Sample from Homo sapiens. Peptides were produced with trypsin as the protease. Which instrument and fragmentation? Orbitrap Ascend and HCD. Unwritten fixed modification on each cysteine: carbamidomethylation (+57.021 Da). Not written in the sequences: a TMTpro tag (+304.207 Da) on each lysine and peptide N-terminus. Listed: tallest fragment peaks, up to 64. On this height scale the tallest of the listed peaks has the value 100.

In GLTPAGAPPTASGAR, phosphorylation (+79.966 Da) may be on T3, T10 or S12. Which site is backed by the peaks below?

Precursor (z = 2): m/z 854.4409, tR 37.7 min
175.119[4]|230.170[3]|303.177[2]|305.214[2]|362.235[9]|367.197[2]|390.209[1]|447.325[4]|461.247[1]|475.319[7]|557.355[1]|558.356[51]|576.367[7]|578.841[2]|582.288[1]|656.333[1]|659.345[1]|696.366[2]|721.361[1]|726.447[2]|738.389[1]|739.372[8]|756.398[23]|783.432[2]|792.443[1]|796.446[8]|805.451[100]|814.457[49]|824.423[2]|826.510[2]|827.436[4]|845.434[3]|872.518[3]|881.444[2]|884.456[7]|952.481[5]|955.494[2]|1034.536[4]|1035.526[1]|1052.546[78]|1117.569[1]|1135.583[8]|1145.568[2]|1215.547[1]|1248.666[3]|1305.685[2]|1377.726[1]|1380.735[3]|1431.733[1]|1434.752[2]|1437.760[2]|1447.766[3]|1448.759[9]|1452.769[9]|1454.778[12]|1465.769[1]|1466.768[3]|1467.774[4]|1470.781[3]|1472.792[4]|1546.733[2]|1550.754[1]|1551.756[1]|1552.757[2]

T3 is the site: GLT(ph)PAGAPPTASGAR. ion(s): y8 at 756.398, y10 at 884.456 and y12 at 1052.546 | fits: T3 | does not fit: T10. Checked against y8 at 756.398, y10 at 884.456 and y12 at 1052.546: T3 fits, no fit for S12.

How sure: 99%
Marked peaks:
175.119 → y1
303.177 → y3
390.209 → y4
461.247 → y5
659.345 → y7
756.398 → y8
827.436 → y9
884.456 → y10
955.494 → y11
1052.546 → y12
362.235 → b1
475.319 → b2
656.333 → b3
824.423 → b5
881.444 → b6
952.481 → b7
738.389 → y8-H2O
739.372 → y8-NH3
1034.536 → y12-H2O
1035.526 → y12-NH3
1135.583 → y13-H3PO4
1215.547 → y13-H2O
1248.666 → y14-H3PO4
558.356 → b3-H3PO4
726.447 → b5-H3PO4
447.325 → a2
805.451 → parent-H3PO4^2
845.434 → parent-H2O^2
367.197 → int APPT
305.214 → tag ion